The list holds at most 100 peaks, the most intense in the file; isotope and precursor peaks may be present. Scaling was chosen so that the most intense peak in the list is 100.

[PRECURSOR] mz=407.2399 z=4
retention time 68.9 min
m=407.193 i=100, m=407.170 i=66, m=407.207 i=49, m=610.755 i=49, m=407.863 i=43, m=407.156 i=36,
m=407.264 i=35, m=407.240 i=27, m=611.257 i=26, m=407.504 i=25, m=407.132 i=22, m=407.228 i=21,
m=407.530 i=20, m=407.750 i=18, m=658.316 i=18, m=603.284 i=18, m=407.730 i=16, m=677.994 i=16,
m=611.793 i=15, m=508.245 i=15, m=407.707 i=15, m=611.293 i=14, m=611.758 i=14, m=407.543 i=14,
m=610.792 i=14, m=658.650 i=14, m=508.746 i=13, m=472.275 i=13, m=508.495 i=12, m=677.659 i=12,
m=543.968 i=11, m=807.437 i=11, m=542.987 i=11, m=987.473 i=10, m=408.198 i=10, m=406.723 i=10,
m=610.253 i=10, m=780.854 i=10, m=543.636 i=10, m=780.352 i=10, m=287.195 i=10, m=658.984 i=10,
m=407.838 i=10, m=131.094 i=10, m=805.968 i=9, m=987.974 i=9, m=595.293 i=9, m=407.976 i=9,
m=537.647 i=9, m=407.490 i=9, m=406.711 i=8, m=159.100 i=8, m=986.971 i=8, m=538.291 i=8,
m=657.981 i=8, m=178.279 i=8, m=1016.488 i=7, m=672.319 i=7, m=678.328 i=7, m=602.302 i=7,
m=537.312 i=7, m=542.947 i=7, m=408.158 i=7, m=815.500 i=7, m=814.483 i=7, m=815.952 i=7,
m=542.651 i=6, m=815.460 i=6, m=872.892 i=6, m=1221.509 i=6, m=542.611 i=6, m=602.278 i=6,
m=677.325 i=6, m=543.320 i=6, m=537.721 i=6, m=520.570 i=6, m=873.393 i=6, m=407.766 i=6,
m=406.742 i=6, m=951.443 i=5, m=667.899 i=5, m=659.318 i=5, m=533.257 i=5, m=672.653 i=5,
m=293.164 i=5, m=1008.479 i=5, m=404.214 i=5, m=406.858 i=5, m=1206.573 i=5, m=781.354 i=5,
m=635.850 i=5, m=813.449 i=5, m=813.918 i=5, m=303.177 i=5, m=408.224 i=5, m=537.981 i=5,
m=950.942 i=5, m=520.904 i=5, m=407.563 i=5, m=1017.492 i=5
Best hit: KM(+15.99)QGILDPRPTIIK (0.90)
Modified residues: oxidation on M2
Molecular formula: C72H128N20O20S
Theoretical neutral mass: 1624.9334 Da
Source protein: Gephyrin (Gphn, Q8BUV3)
Neutral mass: 1624.930 Da
Residues the ladder does not order: K1-M2, Q3-T11
Annotation: z1 at 131.094, c2 at 293.164, precursor++++ at 407.240, precursor++++ isotope at 407.490, precursor+++ at 542.651, precursor+++ isotope at 542.987, precursor+++ 2nd isotope at 543.320, c11++ at 635.850, z12++ at 667.899

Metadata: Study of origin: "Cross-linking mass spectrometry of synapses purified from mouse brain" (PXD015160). The sample was obtained from Mus musculus. Sample details: material: hippocampal synaptosomes; treatment: DSSO cross-linking. Protease for the digest: trypsin. These are ETD spectra acquired on LTQ Orbitrap.